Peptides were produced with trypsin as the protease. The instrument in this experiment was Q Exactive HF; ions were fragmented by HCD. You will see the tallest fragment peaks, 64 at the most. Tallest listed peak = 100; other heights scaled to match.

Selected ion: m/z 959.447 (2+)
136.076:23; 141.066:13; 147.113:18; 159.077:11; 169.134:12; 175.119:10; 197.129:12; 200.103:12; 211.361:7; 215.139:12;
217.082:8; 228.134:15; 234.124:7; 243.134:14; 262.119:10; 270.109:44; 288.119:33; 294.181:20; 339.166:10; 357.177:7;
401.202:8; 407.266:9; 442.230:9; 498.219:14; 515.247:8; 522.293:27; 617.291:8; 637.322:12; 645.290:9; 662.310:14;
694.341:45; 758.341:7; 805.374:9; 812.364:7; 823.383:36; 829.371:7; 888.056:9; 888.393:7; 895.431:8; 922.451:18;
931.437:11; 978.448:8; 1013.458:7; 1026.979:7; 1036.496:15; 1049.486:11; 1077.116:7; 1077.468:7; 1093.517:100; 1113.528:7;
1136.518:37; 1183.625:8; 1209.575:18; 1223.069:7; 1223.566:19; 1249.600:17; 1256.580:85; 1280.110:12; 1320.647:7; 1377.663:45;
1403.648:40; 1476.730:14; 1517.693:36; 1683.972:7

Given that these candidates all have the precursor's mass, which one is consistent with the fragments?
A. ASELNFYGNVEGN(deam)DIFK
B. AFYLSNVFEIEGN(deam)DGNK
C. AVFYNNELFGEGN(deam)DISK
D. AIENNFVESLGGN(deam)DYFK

Candidate A.

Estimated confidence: very high, 99%
Matched peaks: 136.076 -> Imm-Y | 141.066 -> b2-H2O | 147.113 -> y1 | 159.077 -> b2 | 215.139 -> EL-CO internal | 217.082 -> SE internal | 228.134 -> LN internal | 234.124 -> NF-CO internal | 243.134 -> EL internal | 262.119 -> NF internal | 270.109 -> b3-H2O | 288.119 -> b3 | 294.181 -> y2 | 339.166 -> ELN-H2O internal | 357.177 -> ELN internal | 401.202 -> b4 | 407.266 -> y3 | 498.219 -> b5-NH3 | 515.247 -> b5 | 522.293 -> y4 | 637.322 -> y5 | 645.290 -> b6-NH3 | 662.310 -> b6 | 694.341 -> y6 | 805.374 -> y7-H2O | 823.383 -> y7 | 922.451 -> y8 | 1036.496 -> y9 | 1093.517 -> y10 | 1256.580 -> y11 | 1403.648 -> y12 | 1517.693 -> y13